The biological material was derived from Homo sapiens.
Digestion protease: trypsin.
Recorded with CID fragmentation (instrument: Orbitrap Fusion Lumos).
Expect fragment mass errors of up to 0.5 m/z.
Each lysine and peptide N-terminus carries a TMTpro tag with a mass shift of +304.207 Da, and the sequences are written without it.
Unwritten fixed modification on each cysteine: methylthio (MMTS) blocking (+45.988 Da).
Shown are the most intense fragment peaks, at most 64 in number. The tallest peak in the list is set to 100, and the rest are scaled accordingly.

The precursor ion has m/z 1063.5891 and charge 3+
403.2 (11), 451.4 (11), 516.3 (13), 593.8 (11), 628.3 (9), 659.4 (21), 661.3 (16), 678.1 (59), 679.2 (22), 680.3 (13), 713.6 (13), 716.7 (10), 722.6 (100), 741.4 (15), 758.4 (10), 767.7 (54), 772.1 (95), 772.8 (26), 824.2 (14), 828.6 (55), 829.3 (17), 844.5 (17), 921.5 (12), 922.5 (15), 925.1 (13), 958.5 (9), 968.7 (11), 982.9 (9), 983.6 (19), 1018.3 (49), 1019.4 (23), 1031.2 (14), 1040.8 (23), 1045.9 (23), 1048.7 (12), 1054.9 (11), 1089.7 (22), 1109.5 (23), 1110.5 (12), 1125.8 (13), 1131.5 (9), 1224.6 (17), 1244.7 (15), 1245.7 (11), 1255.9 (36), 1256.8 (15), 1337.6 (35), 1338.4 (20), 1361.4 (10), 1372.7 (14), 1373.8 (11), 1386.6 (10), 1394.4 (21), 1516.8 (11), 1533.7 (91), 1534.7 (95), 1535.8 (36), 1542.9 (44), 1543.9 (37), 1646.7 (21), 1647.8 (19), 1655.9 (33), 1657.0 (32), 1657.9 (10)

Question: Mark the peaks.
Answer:
ion	m/z
y_3	403.2
y_4	516.3
y_7	921.5
y_9	1109.5
y_10	1224.6
y_11	1337.6
y_13	1533.7
y_13²⁺	767.7
y_14	1646.7
y_14²⁺	824.2
y_17²⁺	958.5
b_3	659.4
b_5	844.5
b_11	1372.7
b_12²⁺	722.6
b_13	1542.9
b_13²⁺	772.1
b_14	1655.9
b_14²⁺	828.6
b_18²⁺	1040.8
b_22²⁺	1255.9
y_5-H2O	661.3
y_13-H2O²⁺	758.4
b_20-H2O²⁺	1125.8
y_9+i	1110.5
b_11+i	1373.8
y_13+i	1534.7
b_13+i	1543.9
y_14+i	1647.8
b_14+i	1657.0

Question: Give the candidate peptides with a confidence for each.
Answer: QILGQLDGGSVAVLPVIDSTNQYLLDR
Confidence in the match: confident

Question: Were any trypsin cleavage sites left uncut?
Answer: Missed sites: 0.

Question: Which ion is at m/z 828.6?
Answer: Peak at m/z 828.6, assigned b_14²⁺: the first 14 residues (QILGQLDGGSVAVL), charge 2+.